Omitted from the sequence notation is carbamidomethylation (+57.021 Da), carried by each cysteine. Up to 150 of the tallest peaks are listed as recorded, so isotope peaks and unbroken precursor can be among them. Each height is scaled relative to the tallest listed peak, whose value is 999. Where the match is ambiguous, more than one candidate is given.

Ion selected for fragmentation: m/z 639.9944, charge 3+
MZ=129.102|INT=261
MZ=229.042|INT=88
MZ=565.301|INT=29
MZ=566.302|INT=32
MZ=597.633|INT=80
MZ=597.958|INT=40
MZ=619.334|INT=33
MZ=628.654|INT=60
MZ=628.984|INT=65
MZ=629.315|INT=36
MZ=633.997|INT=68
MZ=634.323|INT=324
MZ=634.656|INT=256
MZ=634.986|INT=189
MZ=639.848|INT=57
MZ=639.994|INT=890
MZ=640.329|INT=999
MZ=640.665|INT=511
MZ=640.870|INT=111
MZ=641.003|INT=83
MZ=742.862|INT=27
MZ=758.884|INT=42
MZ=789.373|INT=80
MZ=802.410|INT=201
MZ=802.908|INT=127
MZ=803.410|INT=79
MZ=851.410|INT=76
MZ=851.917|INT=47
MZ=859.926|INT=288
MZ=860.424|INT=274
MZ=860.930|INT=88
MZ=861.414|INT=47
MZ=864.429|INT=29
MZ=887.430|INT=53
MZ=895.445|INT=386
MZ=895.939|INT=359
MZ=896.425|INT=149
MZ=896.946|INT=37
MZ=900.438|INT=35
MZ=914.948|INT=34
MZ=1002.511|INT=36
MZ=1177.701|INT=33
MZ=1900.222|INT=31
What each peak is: y7 (789.373), y13²⁺ (758.884), y14²⁺ (802.410), y15²⁺ (859.926), y16²⁺ (895.445), b10²⁺ (565.301), b15²⁺ (864.429), y15-NH3²⁺ (851.410), parent-H2O³⁺ (633.997), parent-NH3³⁺ (634.323), parent³⁺ (639.994), parent-NH3³⁺ 13C (634.656), parent-NH3³⁺ 13C2 (634.986), parent³⁺ 13C (640.329), parent³⁺ 13C2 (640.665), parent³⁺ 13C3 (641.003), y14²⁺ 13C (802.908), y14²⁺ 13C2 (803.410), y15-NH3²⁺ 13C (851.917), y15²⁺ 13C (860.424), y15²⁺ 13C2 (860.930), y16²⁺ 13C (895.939)
Candidate peptides:
#1 KADSNKTRIDEANQRAT, probability 90%
Theoretical neutral mass: 1916.9664 Da
Precursor error: -2.6 ppm
Bond coverage: 6 of 16
Protein: Synaptosomal-associated protein 25 (SNAP25, P60880)

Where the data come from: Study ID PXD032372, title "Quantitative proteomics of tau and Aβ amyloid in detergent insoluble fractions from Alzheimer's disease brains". Organism(s): Homo sapiens. Experimental condition: material: frontal cortex; clinical group: Alzheimer's disease. The sample was digested using Lys-N. Instrument used: Orbitrap Eclipse. Fragmentation used: HCD.